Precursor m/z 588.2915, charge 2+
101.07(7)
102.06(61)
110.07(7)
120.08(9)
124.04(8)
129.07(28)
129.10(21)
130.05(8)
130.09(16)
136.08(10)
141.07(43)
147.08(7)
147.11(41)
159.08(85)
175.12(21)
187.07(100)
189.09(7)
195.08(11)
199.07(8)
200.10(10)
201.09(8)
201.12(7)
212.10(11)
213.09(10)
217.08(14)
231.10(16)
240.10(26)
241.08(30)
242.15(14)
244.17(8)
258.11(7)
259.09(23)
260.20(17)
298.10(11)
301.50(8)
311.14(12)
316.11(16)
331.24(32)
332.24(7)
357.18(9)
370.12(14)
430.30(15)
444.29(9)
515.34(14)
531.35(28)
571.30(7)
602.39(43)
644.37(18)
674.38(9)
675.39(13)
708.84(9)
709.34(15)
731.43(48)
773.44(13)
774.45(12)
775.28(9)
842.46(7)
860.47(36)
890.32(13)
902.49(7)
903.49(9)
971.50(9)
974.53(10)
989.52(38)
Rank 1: GEEEEATVALK
Estimated probability: 99%
Modified residues: none
Monoisotopic mass: 1174.5717 Da
Intensity explained: 56%
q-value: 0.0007
Taxon: Gallus gallus
Residues whose order the peaks leave open: G1-E2, V8-A9
What each peak is: 102.06 E immonium, 129.10 y1-H2O+, 130.09 y1-NH3+, 147.11 y1+, 159.08 a2+, 187.07 b2+, 201.09 internal-EA, 201.12 internal-TV, 231.10 internal-EE-CO, 241.08 internal-EE-H2O, 259.09 internal-EE, 260.20 y2+, 298.10 b3-H2O+, 316.11 b3+, 430.30 y4+, 531.35 y5+, 602.39 y6+, 731.43 y7+, 842.46 y8-H2O+, 860.47 y8+, 971.50 y9-H2O+, 989.52 y9+

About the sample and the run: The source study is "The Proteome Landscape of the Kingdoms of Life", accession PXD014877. Recorded for this sample: organism: Gallus gallus; fraction: high-pH fraction 7. Peptides were generated by digestion with trypsin. Instrument: Q Exactive; fragmentation: HCD.